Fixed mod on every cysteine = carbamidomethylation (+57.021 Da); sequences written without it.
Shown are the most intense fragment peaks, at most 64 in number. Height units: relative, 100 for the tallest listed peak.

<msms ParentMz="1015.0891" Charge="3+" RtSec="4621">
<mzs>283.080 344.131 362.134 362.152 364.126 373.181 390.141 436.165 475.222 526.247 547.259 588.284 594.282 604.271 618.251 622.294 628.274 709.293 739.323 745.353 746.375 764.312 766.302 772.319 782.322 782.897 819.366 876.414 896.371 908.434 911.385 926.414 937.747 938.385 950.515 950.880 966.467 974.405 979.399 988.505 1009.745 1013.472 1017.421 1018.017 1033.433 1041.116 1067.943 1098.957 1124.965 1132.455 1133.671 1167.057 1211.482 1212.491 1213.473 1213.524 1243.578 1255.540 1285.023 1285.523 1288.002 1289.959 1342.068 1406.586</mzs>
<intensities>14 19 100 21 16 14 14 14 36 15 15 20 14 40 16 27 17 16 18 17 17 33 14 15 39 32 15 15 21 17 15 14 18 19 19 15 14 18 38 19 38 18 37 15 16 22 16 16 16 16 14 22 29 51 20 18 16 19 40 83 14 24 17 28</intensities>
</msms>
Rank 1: TMELFCQTDQTCICYLCMFQEHK (confidence 0.90)
PTMs: only the fixed ones
Formula: C128H195N33O41S6
Monoisotopic mass: 3042.2512 Da
Error: -1.9 ppm
Observed mass: 3042.245 Da
Residues whose order the peaks leave open: T1-E3, Q7-C14, Y15-L16, M18-K23
Explained peaks:
* 362.13 = b_3
* 1285.52 = y_19++ isotope
* 1285.02 = y_19++
* 604.27 = b_5-H2O
* 782.32 = b_6
* 979.40 = y_7
* 475.22 = b_4
* 764.31 = b_6-H2O
* 1211.48 = y_18++
* 622.29 = b_5
* 344.13 = b_3-H2O
* 1255.54 = y_9
* 628.27 = y_9++
* 819.37 = y_6
* 950.88 = y_14-NH3++
* 390.14 = internal CQT

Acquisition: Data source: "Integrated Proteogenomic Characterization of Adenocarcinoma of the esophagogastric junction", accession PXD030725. Derived from Homo sapiens. Experimental condition: material: esophagogastric junction tissue. The peptides come from proteins digested with trypsin. Data were collected on autoflex.